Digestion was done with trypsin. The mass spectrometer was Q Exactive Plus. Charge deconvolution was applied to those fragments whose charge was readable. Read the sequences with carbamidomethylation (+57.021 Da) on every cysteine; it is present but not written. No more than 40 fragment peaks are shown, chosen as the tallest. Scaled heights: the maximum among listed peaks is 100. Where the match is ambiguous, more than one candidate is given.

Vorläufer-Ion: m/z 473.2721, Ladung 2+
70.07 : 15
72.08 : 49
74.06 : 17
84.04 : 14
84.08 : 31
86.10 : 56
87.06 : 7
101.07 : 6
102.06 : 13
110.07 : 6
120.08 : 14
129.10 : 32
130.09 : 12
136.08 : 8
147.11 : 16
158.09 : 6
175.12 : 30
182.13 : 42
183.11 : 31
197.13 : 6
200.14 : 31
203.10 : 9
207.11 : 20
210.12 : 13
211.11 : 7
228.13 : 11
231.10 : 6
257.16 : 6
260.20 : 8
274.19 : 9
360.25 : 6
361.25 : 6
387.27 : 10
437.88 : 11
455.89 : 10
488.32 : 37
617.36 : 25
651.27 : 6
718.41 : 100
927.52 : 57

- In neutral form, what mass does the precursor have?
  Using (m/z − 1.00728) × 2, the mass is 944.530 Da.

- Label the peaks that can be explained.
  y1 = 175.12; y2 = 274.19; y3 = 387.27; y4 = 488.32; y5 = 617.36; y6 = 718.41; b2 = 228.13; y1-NH3 = 158.09; y2-NH3 = 257.16; b2-H2O = 210.12; b2-NH3 = 211.11; a1 = 101.07; a2 = 200.14; int. TE-CO = 203.10; int. TE = 231.10; imm(V) = 72.08; imm(T) = 74.06; imm(E-H2O) = 84.04; imm(L/I) = 86.10; imm(E) = 102.06

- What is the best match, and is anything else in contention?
  QVTETIVR
Est. probability: 99%

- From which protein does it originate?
  Protein translocase subunit SecA (secA, A0A1M5JL05), residues 1065 to 1072.

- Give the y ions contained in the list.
  y1, y2, y3, y4, y5 and y6.